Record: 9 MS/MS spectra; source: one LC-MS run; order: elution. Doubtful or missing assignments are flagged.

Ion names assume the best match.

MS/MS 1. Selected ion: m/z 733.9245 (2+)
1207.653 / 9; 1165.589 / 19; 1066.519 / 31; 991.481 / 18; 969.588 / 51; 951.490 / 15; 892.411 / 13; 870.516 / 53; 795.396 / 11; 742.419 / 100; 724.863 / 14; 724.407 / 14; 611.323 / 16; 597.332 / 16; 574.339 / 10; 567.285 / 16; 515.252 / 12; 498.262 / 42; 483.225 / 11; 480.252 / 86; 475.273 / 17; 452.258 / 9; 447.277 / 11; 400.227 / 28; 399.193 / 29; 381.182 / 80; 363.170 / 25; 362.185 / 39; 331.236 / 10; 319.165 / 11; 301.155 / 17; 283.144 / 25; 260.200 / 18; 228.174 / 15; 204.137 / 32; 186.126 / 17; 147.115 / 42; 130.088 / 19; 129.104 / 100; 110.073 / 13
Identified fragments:
* 147.115 = y1
* 260.200 = y2
* 331.236 = y3
* 742.419 = y7
* 870.516 = y8
* 969.588 = y9
* 399.193 = b4
* 498.262 = b5
* 597.332 = b6
* 1207.653 = b12
* 129.104 = y1-H2O
* 130.088 = y1-NH3
* 724.407 = y7-H2O
* 381.182 = b4-H2O
* 480.252 = b5-H2O
* 228.174 = internal-VK
* 283.144 = internal-PAN
* 483.225 = internal-PANEA
Best hit: LN[-17.0265]STVVKPANEAIK (medium, 70%); or other (very low, 30%)

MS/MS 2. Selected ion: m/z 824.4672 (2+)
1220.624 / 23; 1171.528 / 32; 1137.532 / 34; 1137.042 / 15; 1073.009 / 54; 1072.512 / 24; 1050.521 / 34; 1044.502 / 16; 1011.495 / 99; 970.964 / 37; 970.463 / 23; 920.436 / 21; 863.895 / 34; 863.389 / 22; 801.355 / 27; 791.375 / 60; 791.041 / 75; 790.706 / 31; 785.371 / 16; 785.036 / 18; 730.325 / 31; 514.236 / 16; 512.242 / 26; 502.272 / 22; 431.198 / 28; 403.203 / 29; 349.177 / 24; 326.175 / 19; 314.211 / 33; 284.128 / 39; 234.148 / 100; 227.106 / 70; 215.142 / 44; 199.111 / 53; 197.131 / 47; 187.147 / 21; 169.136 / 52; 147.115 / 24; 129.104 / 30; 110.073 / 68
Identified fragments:
* 147.115 = y1
* 1050.521 = y11
* 1220.624 = y13
* 215.142 = b2
* 314.211 = b3
* 129.104 = y1-H2O
* 197.131 = b2-H2O
* 187.147 = a2
Best hit: TLVLGISGGQDSTLTGK as its M+1 isotope (medium, 75%); or other (very low, 25%)

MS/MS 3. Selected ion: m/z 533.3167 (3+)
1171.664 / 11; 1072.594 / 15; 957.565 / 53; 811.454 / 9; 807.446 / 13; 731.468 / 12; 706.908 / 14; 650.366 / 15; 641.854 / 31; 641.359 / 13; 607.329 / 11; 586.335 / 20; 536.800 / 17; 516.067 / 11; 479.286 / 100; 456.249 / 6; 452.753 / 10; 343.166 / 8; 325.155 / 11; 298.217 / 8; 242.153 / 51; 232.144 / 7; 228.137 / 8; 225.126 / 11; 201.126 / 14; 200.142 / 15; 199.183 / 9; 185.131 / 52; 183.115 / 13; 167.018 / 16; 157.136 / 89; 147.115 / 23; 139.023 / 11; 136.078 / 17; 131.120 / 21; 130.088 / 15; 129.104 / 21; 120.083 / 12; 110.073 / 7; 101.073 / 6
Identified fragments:
* 147.115 = y1
* 731.468 = y6
* 957.565 = y8
* 479.286 = y8++
* 1072.594 = y9
* 536.800 = y9++
* 1171.664 = y10
* 586.335 = y10++
* 650.366 = y11++
* 706.908 = y12++
* 185.131 = b2
* 298.217 = b3
* 129.104 = y1-H2O
* 130.088 = y1-NH3
* 641.359 = y11-H2O++
* 641.854 = y11-NH3++
* 157.136 = a2
* 200.142 = internal-QV-CO
* 228.137 = internal-QV
* 242.153 = internal-LQ
* 343.166 = internal-QVD
* 456.249 = internal-LQVD
* 101.073 = imm(Q)
* 120.083 = imm(F)
Best hit: ALLQVDPEFRAPLK as its M+1 isotope (high, 99%)
Elemental formula: C74H121N19O20 | Calculated mass: 1595.9035 Da

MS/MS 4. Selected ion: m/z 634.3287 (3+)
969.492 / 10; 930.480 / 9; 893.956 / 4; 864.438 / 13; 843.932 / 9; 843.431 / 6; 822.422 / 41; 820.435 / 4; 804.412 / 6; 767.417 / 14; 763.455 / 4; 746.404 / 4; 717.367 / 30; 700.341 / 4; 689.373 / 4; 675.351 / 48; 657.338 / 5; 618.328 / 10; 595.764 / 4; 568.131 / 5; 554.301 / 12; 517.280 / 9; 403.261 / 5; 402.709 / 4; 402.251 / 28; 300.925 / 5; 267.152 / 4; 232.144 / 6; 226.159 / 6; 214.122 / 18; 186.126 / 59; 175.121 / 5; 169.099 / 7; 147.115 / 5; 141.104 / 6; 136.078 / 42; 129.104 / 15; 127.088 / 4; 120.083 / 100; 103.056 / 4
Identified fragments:
* 175.121 = y1
* 232.144 = y2
* 402.251 = y4
* 517.280 = y5
* 618.328 = y6
* 675.351 = y7
* 822.422 = y8
* 969.492 = y9
* 843.431 = y15++
* 214.122 = b2
* 554.301 = b5
* 767.417 = b7
* 930.480 = b8
* 657.338 = y7-H2O
* 804.412 = y8-H2O
* 402.709 = y8-H2O++
* 186.126 = a2
* 226.159 = internal-PK
* 717.367 = internal-PKDVNY
* 120.083 = imm(F)
* 136.078 = imm(Y)
* 843.932 = y15++ isotope
Best hit: NVPKDVNYFFGTDGLGR as its M+2 isotope (high, 99%)
Elemental formula: C86H127N23O26 | Calculated mass: 1897.9323 Da

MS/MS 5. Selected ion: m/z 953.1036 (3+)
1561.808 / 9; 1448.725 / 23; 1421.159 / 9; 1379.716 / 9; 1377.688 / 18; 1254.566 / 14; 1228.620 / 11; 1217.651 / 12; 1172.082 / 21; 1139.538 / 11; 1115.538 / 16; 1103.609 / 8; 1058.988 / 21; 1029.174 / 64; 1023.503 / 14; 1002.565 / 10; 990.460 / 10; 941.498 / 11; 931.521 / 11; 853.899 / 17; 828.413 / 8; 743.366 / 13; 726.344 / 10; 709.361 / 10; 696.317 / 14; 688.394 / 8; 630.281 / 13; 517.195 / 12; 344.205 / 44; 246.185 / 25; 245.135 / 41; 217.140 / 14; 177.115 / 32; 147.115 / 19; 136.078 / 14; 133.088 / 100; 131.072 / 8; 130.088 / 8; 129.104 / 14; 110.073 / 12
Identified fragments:
* 147.115 = y1
* 828.413 = b7
* 941.498 = b8
* 130.088 = y1-NH3
* 136.078 = imm(Y)
Best hit: KNGDLNWLYQTENDGDNGYYAFMK as its M+1 isotope (very low, 30%); or KNGDLNWLYQTENDGDN[+0.9840]GYYAFMK (very low, 10%); or other (low, 60%)

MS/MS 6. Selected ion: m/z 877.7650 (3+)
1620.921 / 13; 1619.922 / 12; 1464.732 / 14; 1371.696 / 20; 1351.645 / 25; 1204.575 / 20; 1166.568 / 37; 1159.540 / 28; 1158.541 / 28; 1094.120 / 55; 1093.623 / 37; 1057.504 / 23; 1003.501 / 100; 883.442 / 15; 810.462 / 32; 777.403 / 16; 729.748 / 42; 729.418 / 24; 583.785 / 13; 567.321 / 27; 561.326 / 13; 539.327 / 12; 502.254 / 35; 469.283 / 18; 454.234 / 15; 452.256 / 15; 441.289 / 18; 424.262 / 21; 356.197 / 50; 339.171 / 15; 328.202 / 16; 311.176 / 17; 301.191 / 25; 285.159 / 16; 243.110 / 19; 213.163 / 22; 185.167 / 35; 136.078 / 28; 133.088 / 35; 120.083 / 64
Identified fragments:
* 561.326 = y5
* 777.403 = y7
* 1003.501 = y9
* 502.254 = y9++
* 1166.568 = y10
* 583.785 = y10++
* 1057.504 = b10
* 1204.575 = b11
* 1351.645 = b12
* 1464.732 = b13
* 120.083 = imm(F)
* 136.078 = imm(Y)
Best hit: ADRLEVNGSDFFIYPETDMAAIR as its M+1 isotope (fairly high, 90%)
Elemental formula: C116H176N30O38S | Calculated mass: 2629.2483 Da

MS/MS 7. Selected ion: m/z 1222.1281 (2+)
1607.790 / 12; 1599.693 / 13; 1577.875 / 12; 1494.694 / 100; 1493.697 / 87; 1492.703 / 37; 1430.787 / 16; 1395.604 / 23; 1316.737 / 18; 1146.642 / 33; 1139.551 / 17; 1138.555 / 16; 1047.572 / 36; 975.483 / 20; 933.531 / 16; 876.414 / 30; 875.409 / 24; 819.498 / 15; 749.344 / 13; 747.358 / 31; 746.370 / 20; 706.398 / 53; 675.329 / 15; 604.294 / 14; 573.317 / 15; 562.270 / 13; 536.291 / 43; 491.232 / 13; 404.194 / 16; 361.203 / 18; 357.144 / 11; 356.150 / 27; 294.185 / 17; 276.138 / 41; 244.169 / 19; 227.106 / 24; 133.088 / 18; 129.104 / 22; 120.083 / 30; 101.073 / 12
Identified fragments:
* 294.185 = y2
* 536.291 = y4
* 706.398 = y6
* 933.531 = y8
* 1047.572 = y9
* 1146.642 = y10
* 1430.787 = y13
* 1577.875 = y14
* 276.138 = b2
* 404.194 = b3
* 491.232 = b4
* 562.270 = b5
* 129.104 = y1-H2O
* 1492.703 = b14-NH3
* 101.073 = imm(Q)
* 120.083 = imm(F)
* 1493.697 = b14-NH3 isotope
* 1494.694 = b14-NH3 2nd isotope
Best hit: FQQSASSEFNGIVNNLGINQFK as its M+1 isotope (high, 99%)
Elemental formula: C108H164N30O35 | Calculated mass: 2441.1975 Da

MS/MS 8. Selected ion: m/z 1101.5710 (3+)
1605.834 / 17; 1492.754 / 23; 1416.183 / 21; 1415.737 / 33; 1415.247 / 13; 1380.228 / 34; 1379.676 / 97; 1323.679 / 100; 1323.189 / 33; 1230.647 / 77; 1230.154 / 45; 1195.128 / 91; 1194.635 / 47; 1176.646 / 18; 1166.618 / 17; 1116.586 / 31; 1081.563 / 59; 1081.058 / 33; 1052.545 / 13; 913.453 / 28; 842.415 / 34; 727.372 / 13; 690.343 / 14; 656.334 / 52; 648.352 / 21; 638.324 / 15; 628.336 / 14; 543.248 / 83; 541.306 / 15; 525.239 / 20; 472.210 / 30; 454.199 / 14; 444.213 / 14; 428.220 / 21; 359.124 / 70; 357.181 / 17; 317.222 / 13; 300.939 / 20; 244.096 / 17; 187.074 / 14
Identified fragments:
* 317.222 = y3
* 648.352 = y6
* 1379.676 = y12
* 690.343 = y12++
* 1492.754 = y13
* 1605.834 = y14
* 1052.545 = y19++
* 1081.058 = y20++
* 1116.586 = y21++
* 1194.635 = y23++
* 1230.154 = y24++
* 1323.189 = y25++
* 1415.247 = y27++
* 187.074 = b2
* 244.096 = b3
* 359.124 = b4
* 472.210 = b5
* 543.248 = b6
* 656.334 = b7
* 842.415 = b8
* 913.453 = b9
* 454.199 = b5-H2O
* 525.239 = b6-H2O
* 638.324 = b7-H2O
* 444.213 = a5
* 628.336 = a7
* 357.181 = internal-AGDI
* 1081.563 = y20++ isotope
* 1195.128 = y23++ isotope
* 1230.647 = y24++ isotope
* 1415.737 = y27++ isotope
Best hit: DAGDIALWAGVAGGAEQIIIPEKDFDMAEVAK as its M+2 isotope (fairly high, 90%)
Elemental formula: C147H230N36O48S | Calculated mass: 3299.6384 Da

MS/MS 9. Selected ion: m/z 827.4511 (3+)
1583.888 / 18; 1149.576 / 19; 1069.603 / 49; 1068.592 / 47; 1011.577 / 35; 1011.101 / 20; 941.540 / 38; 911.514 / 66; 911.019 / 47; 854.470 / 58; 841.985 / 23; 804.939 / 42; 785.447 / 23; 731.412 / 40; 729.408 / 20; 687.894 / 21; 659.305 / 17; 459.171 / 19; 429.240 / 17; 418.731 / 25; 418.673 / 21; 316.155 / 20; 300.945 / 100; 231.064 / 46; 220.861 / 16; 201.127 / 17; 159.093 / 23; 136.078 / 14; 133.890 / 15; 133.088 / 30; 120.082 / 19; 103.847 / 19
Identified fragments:
* 941.540 = y8
* 687.894 = y12++
* 731.412 = y13++
* 804.939 = y14++
* 854.470 = y15++
* 911.019 = y16++
* 1068.592 = y19++
* 231.064 = b2
* 459.171 = b4
* 659.305 = b6
* 316.155 = a3
* 201.127 = internal-SL
* 429.240 = internal-IDSL
* 120.082 = imm(F)
* 911.514 = y16++ isotope
Best hit: N[+0.9840]DIDSLLVFSGFTKPEELLNVK as its M+1 isotope (fairly high, 90%)
Elemental formula: C113H179N25O37 | Calculated mass: 2478.2894 Da

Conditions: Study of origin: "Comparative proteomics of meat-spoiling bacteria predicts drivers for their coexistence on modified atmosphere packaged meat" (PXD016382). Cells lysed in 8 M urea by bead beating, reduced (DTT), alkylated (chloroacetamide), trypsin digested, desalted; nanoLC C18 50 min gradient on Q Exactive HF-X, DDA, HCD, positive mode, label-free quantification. Experimental condition: material: bacterial cells; medium: meat simulation medium; time: exponential growth phase. Protease: trypsin. MS2 spectra: HCD, acquired on Q Exactive HF-X.